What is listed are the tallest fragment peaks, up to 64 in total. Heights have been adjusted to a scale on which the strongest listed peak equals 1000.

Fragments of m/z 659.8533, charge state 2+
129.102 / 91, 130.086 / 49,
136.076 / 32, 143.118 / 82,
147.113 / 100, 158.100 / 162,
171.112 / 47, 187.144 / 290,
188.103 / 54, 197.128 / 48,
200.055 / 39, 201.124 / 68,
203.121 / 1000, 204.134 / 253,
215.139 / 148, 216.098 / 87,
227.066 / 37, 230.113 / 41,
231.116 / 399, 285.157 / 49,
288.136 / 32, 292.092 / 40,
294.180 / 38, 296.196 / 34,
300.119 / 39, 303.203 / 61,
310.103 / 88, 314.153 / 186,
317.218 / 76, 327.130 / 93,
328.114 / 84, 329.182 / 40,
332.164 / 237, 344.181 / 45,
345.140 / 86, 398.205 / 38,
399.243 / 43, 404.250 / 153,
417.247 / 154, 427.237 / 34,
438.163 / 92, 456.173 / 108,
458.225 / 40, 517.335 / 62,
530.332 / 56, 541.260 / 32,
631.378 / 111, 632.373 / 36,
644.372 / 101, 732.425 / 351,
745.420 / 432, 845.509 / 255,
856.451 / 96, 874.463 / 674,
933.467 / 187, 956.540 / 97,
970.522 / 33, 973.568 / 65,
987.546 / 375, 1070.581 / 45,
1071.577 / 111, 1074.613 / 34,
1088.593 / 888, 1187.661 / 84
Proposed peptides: {"MVTLETNLNGVK": "confident, 99%"}
Mods: none
Bonds covered: 10 of 11
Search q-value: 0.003
Specificity: one end was not made by the enzyme
Residues the ladder does not order: G10-V11
Peaks accounted for:
129.102 / 91 "y(1)-H2O", 130.086 / 49 "y(1)-NH3",
136.076 / 32 "?", 143.118 / 82 "?",
147.113 / 100 "y(1)", 158.100 / 162 "?",
171.112 / 47 "?", 187.144 / 290 "int. TL-CO",
188.103 / 54 "int. TN-CO", 197.128 / 48 "int. TL-H2O",
200.055 / 39 "?", 201.124 / 68 "int. VT",
203.121 / 1000 "a(2)", 204.134 / 253 "?",
215.139 / 148 "int. TL", 216.098 / 87 "int. TN",
227.066 / 37 "?", 230.113 / 41 "?",
231.116 / 399 "b(2)", 285.157 / 49 "int. LNG",
288.136 / 32 "?", 292.092 / 40 "?",
294.180 / 38 "?", 296.196 / 34 "?",
300.119 / 39 "?", 303.203 / 61 "y(3)",
310.103 / 88 "?", 314.153 / 186 "b(3)-H2O",
317.218 / 76 "?", 327.130 / 93 "int. ETN-H2O",
328.114 / 84 "?", 329.182 / 40 "int. TNL",
332.164 / 237 "b(3)", 344.181 / 45 "int. TLE",
345.140 / 86 "int. ETN", 398.205 / 38 "?",
399.243 / 43 "?", 404.250 / 153 "?",
417.247 / 154 "y(4)", 427.237 / 34 "b(4)-H2O",
438.163 / 92 "?", 456.173 / 108 "?",
458.225 / 40 "int. LETN", 517.335 / 62 "?",
530.332 / 56 "y(5)", 541.260 / 32 "?",
631.378 / 111 "?", 632.373 / 36 "?",
644.372 / 101 "y(6)", 732.425 / 351 "?",
745.420 / 432 "y(7)", 845.509 / 255 "?",
856.451 / 96 "y(8)-H2O", 874.463 / 674 "y(8)",
933.467 / 187 "?", 956.540 / 97 "?",
970.522 / 33 "y(9)-NH3", 973.568 / 65 "?",
987.546 / 375 "y(9)", 1070.581 / 45 "y(10)-H2O",
1071.577 / 111 "y(10)-NH3", 1074.613 / 34 "?",
1088.593 / 888 "y(10)", 1187.661 / 84 "y(11)"

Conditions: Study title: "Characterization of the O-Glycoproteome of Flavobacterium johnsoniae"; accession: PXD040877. Biological source: Flavobacterium johnsoniae UW101. Conditions of this sample: strain: UW101; extract: SDS-PAGE gel bands, trypsin digest. The proteins had been digested by trypsin. Instrument | Orbitrap Fusion Lumos.